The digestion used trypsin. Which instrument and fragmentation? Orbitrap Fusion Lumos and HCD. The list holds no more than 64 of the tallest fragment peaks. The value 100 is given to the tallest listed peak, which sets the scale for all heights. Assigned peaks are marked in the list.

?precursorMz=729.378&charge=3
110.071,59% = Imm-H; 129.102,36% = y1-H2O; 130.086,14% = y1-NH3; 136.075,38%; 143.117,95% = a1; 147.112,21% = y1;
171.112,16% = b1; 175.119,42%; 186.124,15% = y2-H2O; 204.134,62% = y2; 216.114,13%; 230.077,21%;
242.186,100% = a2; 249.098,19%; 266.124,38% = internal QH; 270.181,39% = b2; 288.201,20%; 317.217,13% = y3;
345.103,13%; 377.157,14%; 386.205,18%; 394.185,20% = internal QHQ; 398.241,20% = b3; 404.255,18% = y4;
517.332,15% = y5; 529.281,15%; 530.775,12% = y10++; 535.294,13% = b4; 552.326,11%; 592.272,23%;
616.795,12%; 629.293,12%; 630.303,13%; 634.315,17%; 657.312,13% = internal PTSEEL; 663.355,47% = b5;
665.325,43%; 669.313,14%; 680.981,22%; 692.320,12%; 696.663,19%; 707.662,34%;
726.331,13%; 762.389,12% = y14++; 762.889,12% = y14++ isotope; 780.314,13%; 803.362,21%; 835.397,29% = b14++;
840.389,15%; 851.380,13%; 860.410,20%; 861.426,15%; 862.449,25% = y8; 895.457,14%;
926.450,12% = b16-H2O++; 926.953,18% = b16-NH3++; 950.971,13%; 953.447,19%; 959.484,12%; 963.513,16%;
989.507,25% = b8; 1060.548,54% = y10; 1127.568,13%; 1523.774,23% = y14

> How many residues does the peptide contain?
Residues: 19.

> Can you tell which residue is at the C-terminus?
Lysine [K].

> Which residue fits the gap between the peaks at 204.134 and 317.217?
Difference 113.083, in line with leucine or isoleucine (L/I) (residue mass 113.084).

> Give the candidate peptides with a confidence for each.
[Carbamidomethyl]-LVQHQPTQHPTSEELSIGK
Confidence: 90%

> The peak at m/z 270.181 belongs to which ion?
m/z 270.181 is due to b2, that is, the first 2 residues (LV), charge 1+.

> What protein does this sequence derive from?
Small COPII coat GTPase SAR1A (SAR1A, O04834), residues 45 to 63 (not unique: other genes encoding it, 7).

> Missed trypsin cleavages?
Zero.